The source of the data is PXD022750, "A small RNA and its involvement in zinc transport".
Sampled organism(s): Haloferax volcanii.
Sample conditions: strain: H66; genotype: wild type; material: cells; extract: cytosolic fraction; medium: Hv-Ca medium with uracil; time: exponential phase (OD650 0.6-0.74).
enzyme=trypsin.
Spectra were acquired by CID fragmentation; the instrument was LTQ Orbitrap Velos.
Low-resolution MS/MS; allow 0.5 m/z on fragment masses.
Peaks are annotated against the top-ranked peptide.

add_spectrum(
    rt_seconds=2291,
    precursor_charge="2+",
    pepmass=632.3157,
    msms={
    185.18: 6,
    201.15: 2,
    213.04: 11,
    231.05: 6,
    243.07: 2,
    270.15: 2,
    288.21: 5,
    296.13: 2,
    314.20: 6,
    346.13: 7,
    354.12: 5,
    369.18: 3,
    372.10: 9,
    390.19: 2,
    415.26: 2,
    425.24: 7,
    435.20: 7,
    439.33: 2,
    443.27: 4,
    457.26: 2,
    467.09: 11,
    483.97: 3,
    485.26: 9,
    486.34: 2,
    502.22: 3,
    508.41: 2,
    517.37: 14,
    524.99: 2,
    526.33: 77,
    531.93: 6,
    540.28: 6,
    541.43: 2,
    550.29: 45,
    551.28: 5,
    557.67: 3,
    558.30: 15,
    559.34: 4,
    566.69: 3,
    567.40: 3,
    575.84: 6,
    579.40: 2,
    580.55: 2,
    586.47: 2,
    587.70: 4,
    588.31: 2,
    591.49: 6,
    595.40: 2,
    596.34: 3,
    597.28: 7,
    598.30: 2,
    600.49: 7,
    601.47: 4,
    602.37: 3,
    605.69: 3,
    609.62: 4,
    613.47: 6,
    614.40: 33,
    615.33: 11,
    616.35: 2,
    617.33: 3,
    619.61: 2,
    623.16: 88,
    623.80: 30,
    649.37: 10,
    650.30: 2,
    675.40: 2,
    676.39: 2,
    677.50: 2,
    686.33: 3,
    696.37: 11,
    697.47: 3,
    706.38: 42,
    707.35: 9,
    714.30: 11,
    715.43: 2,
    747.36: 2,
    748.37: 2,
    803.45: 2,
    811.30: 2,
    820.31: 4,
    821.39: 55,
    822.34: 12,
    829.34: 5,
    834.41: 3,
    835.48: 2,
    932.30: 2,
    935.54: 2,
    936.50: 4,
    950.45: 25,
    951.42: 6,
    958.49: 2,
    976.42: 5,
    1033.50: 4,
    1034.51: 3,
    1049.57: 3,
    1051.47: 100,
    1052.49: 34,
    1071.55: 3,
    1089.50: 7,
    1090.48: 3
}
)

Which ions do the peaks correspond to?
{"y2 +LR": 288.21, "y3 +M(+15.99)": 435.20, "y4 +D": 550.29, "y5 +V": 649.37, "y6 +G": 706.38, "y7 +D": 821.39, "y8 +E": 950.45, "y9 +T": 1051.47, "y9++": 526.33, "b2 +LV": 213.04, "b3 +T": 314.20, "b4 +E": 443.27, "b5 +D": 558.30, "b6 +G": 615.33, "b7 +V": 714.30, "b8 +D": 829.34, "b9 +M(+15.99)": 976.42, "b10 +L": 1089.50, "y7-H2O": 803.45, "y9-H2O": 1033.50, "y9-H2O++": 517.37, "b4-H2O": 425.24, "b5-H2O": 540.28, "b6-H2O": 597.28, "b7-H2O": 696.37, "b8-H2O": 811.30, "b10-H2O": 1071.55, "a2": 185.18, "a4": 415.26, "precursor-H2O++": 623.16, "b5-H2O 13C": 541.43, "y4 13C": 551.28, "b5 13C": 559.34, "b6-H2O 13C": 598.30, "b6 13C": 616.35, "y5 13C": 650.30, "b7-H2O 13C": 697.47, "y6 13C": 707.35, "b7 13C": 715.43, "y7 13C": 822.34, "y8 13C": 951.42, "y9 13C": 1052.49, "b10 13C": 1090.48}

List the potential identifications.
{"LVTEDGVDM(+15.99)LR": 0.99}